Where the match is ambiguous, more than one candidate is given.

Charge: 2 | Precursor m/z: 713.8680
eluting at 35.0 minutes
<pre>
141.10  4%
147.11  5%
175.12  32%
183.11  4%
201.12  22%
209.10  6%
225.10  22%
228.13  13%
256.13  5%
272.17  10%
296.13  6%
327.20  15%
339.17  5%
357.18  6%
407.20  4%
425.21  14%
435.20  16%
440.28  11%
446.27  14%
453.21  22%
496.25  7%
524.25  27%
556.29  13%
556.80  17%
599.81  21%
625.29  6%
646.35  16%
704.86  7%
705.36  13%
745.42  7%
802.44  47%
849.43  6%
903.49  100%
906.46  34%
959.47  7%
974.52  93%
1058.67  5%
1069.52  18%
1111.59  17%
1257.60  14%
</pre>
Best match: DISHATGVAEGTIR
Confidence: near certain
Monoisotopic mass: 1425.7212 Da
Error: +0.2 ppm
Share of listed intensity explained: 78%
Bond coverage: 9 of 13
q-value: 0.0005
Marked peaks:
y1	175.12
y4	446.27
y6	646.35
y7	745.42
y8	802.44
y9	903.49
y10	974.52
y11	1111.59
y11^2	556.29
y12^2	599.81
b4	453.21
b5	524.25
b6	625.29
b4-H2O	435.20
a2	201.12
a4	425.21
a5	496.25
precursor-H2O^2	704.86
precursor-NH3^2	705.36
internal HA	209.10
internal SH	225.10
internal GVA	228.13
internal SHA	296.13
y11^2 isotope	556.80
Likely also present: APSTYGGGLSVSSSR (2+), giving b3 256.13, b4 357.18, y10 906.46, y11 1069.52, y13 1257.60

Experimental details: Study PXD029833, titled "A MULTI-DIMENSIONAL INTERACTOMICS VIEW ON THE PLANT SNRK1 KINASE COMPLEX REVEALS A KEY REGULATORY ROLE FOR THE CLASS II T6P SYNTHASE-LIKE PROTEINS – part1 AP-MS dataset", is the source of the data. Sample origin: Arabidopsis thaliana. Proteins were subjected to digestion with trypsin.